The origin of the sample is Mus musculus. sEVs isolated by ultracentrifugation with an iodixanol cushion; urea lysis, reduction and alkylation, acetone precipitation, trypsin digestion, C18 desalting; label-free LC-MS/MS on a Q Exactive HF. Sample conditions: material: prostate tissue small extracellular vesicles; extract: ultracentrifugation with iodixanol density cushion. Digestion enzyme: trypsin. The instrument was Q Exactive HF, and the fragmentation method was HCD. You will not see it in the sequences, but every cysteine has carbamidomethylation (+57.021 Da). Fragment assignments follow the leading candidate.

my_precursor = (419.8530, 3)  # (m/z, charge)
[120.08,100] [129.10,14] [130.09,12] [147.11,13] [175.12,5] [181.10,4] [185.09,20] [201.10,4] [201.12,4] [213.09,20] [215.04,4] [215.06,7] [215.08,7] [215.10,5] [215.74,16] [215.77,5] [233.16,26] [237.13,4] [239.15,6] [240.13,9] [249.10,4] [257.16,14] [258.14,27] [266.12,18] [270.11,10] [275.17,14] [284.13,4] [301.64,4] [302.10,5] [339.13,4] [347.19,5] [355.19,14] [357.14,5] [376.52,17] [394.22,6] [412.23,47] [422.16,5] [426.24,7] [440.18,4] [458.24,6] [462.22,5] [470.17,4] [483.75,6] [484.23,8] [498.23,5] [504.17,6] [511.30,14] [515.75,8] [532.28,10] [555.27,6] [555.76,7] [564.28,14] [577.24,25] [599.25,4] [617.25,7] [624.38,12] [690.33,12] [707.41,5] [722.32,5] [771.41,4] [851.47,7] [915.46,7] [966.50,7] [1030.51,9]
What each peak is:
  175.12 y1+
  484.23 y4+
  722.32 y6+
  498.23 y8++
  120.08 F immonium
Top candidate: FDLCTHHGDR (tentative, 40%)